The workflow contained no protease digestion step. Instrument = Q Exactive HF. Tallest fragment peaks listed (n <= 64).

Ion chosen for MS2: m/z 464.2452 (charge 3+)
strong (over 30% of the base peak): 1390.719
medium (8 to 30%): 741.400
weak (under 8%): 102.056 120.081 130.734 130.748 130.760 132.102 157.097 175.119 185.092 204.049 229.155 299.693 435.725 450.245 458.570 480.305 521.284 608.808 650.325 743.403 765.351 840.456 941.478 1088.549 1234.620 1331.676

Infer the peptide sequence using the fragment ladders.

The precursor at m/z 464.2452 with charge 3+ has a neutral mass of 1389.714 Da.

y ladder from the C-terminus, baseline water + proton = 19.018:
y1 175.119: +156.101 = R
y3 450.245: +275.126 = possibly F + Q, or K + M(+15.99) (order not shown)
y4 521.284: +71.039 = A
y5 650.325: +129.041 = E
y6 765.351: +115.026 = D
y(n) 1234.620: +469.269 = a gap, not read here
The gap from the last y ion to the whole peptide (MH+) is 156.10, which corresponds to R

b ladder as read from the N-terminus, with a proton (1.007) as the base:
b(n) 741.400: +740.393 = a gap, not read here
b(n) 941.478: +200.078 = possibly A + E, or C + P (order not shown)
b(n) 1088.549: +147.071 = F
What is left from the last b ion to MH+ less water: 284.16 = possibly Q + R (order not shown)

Between the cleavages of b 1088.549 and y 175.119, by the precursor mass: 128.06 = Q

Putting the steps together: R[469.269]DEAFQR. This is not a full sequence.

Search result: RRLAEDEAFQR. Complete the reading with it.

RLAE accounts for the 469.269 gap (calc. 469.265).
The peptide's calculated mass is 1389.711 Da.

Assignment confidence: firm, 99%
Fragment matches: 175.119 [y1+], 450.245 [y3+], 521.284 [y4+], 650.325 [y5+], 765.351 [y6+], 1234.620 [y10+], 741.400 [b6+], 435.725 [b7++], 941.478 [b8+], 1088.549 [b9+], 608.808 [b10++], 480.305 [b4-NH3+], 458.570 [precursor-NH3+++], 1390.719 [precursor+], 102.056 [imm. E], 120.081 [imm. F]